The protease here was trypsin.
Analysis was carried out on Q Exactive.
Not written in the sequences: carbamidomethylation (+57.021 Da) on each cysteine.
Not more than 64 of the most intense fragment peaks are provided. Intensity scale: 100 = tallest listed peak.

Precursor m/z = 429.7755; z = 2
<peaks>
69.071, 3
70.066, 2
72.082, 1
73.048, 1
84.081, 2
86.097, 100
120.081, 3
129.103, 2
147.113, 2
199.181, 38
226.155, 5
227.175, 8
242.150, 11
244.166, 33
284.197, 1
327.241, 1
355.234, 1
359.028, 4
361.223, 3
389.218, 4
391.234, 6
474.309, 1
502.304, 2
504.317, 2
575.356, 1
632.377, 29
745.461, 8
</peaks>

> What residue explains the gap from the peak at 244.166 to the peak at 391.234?
The separation is 147.068, consistent with phenylalanine (F) at residue mass 147.068.

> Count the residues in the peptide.
A total of 8 residues.

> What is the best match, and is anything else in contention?
ILGALFPK
Certainty: 0.99

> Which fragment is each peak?
imm. P 70.066, imm. K-NH3 84.081, imm. L/I 86.097, imm. F 120.081, y1-H2O 129.103, y1 147.113, a2 199.181, y2-H2O 226.155, b2 227.175, internal LGA 242.150, y2 244.166, b3 284.197, a4 327.241, b4 355.234, internal GALF 389.218, y3 391.234, y4 504.317, y5 575.356, y6 632.377, y7 745.461

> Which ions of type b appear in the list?
b2, b3 and b4.

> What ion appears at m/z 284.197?
That's b3 at m/z 284.197, in other words the first 3 residues (ILG), charge 1+.

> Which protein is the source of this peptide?
5,6,7,8-tetrahydromethanopterin hydro-lyase (LMG27198_07860, A0A9W6LR11, Methylocystis echinoides), residues 8 to 15 (not unique: other genes encoding it, 1).